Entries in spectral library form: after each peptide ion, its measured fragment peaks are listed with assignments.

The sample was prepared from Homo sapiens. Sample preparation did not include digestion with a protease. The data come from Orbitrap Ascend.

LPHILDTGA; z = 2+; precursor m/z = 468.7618
```text
picco 110.071: 51 "immonium H"
picco 120.081: 66
picco 129.102: 51
picco 131.082: 19
picco 136.076: 38
picco 143.118: 13
picco 147.077: 100 "y2+"
picco 159.077: 21
picco 159.092: 30
picco 183.149: 20 "a2+"
picco 187.108: 24
picco 188.071: 42
picco 189.087: 17
picco 199.072: 15
picco 205.119: 15
picco 211.145: 14 "b2+"
picco 213.160: 17
picco 215.139: 13
picco 217.082: 15
picco 223.156: 40
picco 226.156: 15
picco 235.119: 86
picco 248.124: 32 "y3+"
picco 251.151: 42
picco 345.142: 16 "y4-H2O+"
picco 348.203: 78 "b3+"
picco 354.244: 22
picco 364.234: 12 "internal HIL"
picco 392.229: 15
picco 393.735: 15
picco 410.787: 15
picco 412.766: 22
picco 433.296: 25 "a4+"
picco 446.200: 30
picco 461.287: 68 "b4+"
picco 479.261: 59 "internal HILD"
picco 522.276: 21
picco 536.321: 13
picco 539.298: 23
picco 546.378: 13 "a5+"
picco 559.283: 15
picco 574.371: 43 "b5+"
picco 576.316: 73 "internal PHILD"
picco 637.330: 14
picco 649.406: 18
picco 659.353: 49
picco 677.361: 37 "internal PHILDT"
picco 689.398: 68 "b6+"
picco 716.371: 41
picco 734.385: 63
picco 746.421: 13
picco 749.493: 30
picco 762.450: 15 "a7+"
picco 772.437: 62 "b7-H2O+"
picco 786.466: 19
picco 790.446: 62 "b7+"
picco 805.427: 15 "y8-H2O+"
picco 819.474: 15 "a8+"
picco 823.434: 22 "y8+"
picco 824.523: 12
picco 829.457: 54 "b8-H2O+"
picco 847.466: 97 "b8+"
picco 896.511: 34
picco 935.511: 12
```
Confidence: secure

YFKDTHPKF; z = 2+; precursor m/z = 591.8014
```text
picco 110.071: 9 "immonium H"
picco 119.050: 4
picco 120.081: 14 "immonium F"
picco 129.102: 21
picco 136.076: 46 "immonium Y"
picco 145.098: 4
picco 147.077: 5
picco 165.055: 6
picco 177.088: 3
picco 178.051: 3
picco 182.082: 13
picco 184.074: 4
picco 193.098: 3
picco 203.082: 5
picco 215.139: 4
picco 226.155: 13
picco 230.115: 5
picco 250.694: 3
picco 251.103: 6
picco 271.626: 4
picco 283.145: 21 "a2+"
picco 299.139: 9
picco 338.209: 5
picco 341.321: 4
picco 354.260: 4
picco 363.205: 5
picco 391.234: 13 "y3+"
picco 410.675: 4
picco 411.223: 16
picco 414.847: 4
picco 436.736: 9 "y7++"
picco 474.183: 5
picco 509.262: 6 "b8++"
picco 525.243: 7
picco 554.260: 6 "b4+"
picco 561.265: 5
picco 629.343: 6 "y5+"
picco 744.374: 11 "y6+"
picco 792.369: 14 "b6+"
picco 856.417: 22
picco 872.466: 19 "y7+"
picco 1182.597: 100 "precursor+"
```
Confidence: secure

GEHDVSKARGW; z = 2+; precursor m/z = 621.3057
```text
picco 110.071: 4 "immonium H"
picco 129.102: 2
picco 152.057: 2
picco 253.093: 2
picco 306.120: 3 "b3-H2O+"
picco 324.130: 3 "b3+"
picco 439.159: 5 "b4+"
picco 489.257: 2 "y4+"
picco 528.774: 6
picco 538.226: 2 "b5+"
picco 576.301: 2
picco 581.788: 1
picco 612.795: 2 "precursor-NH3++"
picco 617.350: 1 "y5+"
picco 625.260: 1 "b6+"
picco 700.060: 1
picco 704.384: 13 "y6+"
picco 803.453: 10 "y7+"
picco 918.482: 13 "y8+"
picco 1037.520: 5 "b10+"
picco 1055.538: 21 "y9+"
picco 1093.739: 1
picco 1206.565: 7
picco 1241.602: 100 "precursor+"
picco 1242.740: 5
```
Confidence: secure

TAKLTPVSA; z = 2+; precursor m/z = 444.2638
```text
picco 115.087: 5
picco 129.102: 15
picco 133.086: 3
picco 136.076: 12
picco 145.097: 12 "a2+"
picco 159.077: 13 "y2-H2O+"
picco 169.134: 13 "internal PV-CO"
picco 173.092: 5 "b2+"
picco 175.087: 3
picco 177.087: 100 "y2+"
picco 197.129: 7 "internal PV"
picco 215.139: 3 "internal LT"
picco 235.144: 17
picco 261.155: 6
picco 275.671: 5
picco 283.687: 3
picco 284.161: 6 "b3-NH3+"
picco 284.677: 11
picco 288.680: 4
picco 301.187: 3 "b3+"
picco 303.144: 3
picco 355.198: 3 "y4-H2O+"
picco 373.208: 8 "y4+"
picco 384.224: 3
picco 390.736: 2 "b8-H2O++"
picco 391.195: 4
picco 396.261: 6 "b4-H2O+"
picco 398.241: 4
picco 411.259: 5 "internal LTPV"
picco 414.271: 12 "b4+"
picco 435.257: 4 "precursor-H2O++"
picco 442.266: 3
picco 471.293: 4
picco 474.256: 3 "y5+"
picco 479.298: 3
picco 481.281: 3
picco 487.327: 3 "a5+"
picco 497.308: 21 "b5-H2O+"
picco 515.319: 42 "b5+"
picco 521.345: 4
picco 539.356: 13
picco 567.349: 3
picco 569.367: 13
picco 584.341: 2
picco 584.376: 16 "a6+"
picco 594.363: 25 "b6-H2O+"
picco 598.357: 6
picco 602.350: 3
picco 610.392: 7
picco 612.372: 29 "b6+"
picco 620.380: 3
picco 626.391: 3
picco 638.387: 4
picco 683.446: 14 "a7+"
picco 693.430: 32 "b7-H2O+"
picco 693.501: 3
picco 697.427: 3 "y7-H2O+"
picco 711.440: 59 "b7+"
picco 711.515: 3
picco 715.437: 13 "y7+"
picco 720.367: 7
picco 780.463: 3 "b8-H2O+"
picco 798.475: 12 "b8+"
picco 858.544: 6
```
Confidence: secure